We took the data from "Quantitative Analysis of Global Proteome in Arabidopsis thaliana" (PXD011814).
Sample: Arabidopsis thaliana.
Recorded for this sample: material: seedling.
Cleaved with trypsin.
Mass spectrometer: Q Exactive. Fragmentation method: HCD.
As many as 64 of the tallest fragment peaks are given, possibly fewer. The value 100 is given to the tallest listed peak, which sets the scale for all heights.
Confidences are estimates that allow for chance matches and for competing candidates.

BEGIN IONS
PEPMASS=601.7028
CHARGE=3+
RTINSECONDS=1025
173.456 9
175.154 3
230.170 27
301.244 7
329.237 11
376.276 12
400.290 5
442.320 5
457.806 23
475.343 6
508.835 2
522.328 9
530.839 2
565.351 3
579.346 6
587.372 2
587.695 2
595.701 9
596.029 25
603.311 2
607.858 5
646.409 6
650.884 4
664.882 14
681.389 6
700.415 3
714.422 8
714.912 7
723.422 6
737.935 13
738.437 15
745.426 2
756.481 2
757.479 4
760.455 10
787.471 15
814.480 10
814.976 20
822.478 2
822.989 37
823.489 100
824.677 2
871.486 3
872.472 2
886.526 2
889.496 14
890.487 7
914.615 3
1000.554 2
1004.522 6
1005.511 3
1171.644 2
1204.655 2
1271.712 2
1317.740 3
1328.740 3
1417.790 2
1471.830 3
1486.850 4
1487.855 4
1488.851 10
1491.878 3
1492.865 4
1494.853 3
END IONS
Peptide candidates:
  [TMT6plex]-VIK[TMT6plex]DENGNVK[TMT6plex]	almost certain
Modifications: a TMT 6/10/11-plex tag on the N-terminus, a TMT 6/10/11-plex tag on K3 and a TMT 6/10/11-plex tag on K10; Theoretical neutral mass: 1802.0870 Da; Mass error: -0.3 ppm; Residues whose order the peaks leave open: none
Identified fragments: 376.276 [y1+], 475.343 [y2+], 646.409 [y4+], 760.455 [y5+], 889.496 [y6+], 1004.522 [y7+], 681.389 [y8++], 737.935 [y9++], 329.237 [b1+], 442.320 [b2+], 400.290 [b3++], 914.615 [b4+], 457.806 [b4++], 522.328 [b5++], 579.346 [b6++], 607.858 [b7++], 1328.740 [b8+], 664.882 [b8++], 714.422 [b9++], 871.486 [y6-H2O+], 872.472 [y6-NH3+], 301.244 [a1+], 595.701 [parent-H2O+++], 596.029 [parent-NH3+++], 230.170 [cleaved tag], 738.437 [y9++ M+1]